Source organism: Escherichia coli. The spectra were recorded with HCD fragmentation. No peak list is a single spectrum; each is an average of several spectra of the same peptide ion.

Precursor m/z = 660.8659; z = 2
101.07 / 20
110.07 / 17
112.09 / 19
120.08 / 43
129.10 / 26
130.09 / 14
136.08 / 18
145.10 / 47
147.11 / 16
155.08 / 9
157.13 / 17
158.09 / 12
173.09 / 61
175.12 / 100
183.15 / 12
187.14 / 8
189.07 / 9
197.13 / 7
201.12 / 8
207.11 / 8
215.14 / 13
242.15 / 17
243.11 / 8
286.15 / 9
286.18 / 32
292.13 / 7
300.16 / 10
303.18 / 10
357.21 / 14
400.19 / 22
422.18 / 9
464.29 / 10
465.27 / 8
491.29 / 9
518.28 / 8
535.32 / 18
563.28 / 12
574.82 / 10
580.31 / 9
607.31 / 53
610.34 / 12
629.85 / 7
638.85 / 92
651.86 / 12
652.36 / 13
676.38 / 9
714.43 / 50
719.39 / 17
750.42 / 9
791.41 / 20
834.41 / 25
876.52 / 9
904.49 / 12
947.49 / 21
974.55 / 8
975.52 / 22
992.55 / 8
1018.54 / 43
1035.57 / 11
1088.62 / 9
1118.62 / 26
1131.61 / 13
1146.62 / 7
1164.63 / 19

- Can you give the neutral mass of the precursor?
  The neutral mass is 1319.717 Da, from (m/z − 1.00728) × 2.

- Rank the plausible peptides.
  TALAIDAIINQR with a sodium ion in place of a proton (+21.982 Da) (unlocalised) - almost certain

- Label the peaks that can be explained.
  175.12 -> y1, 303.18 -> y2, 714.43 -> y6, 518.28 -> y9^2, 574.82 -> y10^2, 610.34 -> y11^2, 173.09 -> b2, 286.18 -> b3, 357.21 -> b4, 607.31 -> b6, 1146.62 -> b11, 158.09 -> y1-NH3, 286.15 -> y2-NH3, 400.19 -> y3-NH3, 834.41 -> y7-NH3, 947.49 -> y8-NH3, 1131.61 -> y10-NH3, 155.08 -> b2-H2O, 145.10 -> a2, 1118.62 -> a11, 651.86 -> parent-H2O^2, 243.11 -> int NQ, 101.07 -> imm Q, 112.09 -> imm R-NH3, 652.36 -> parent-H2O^2+i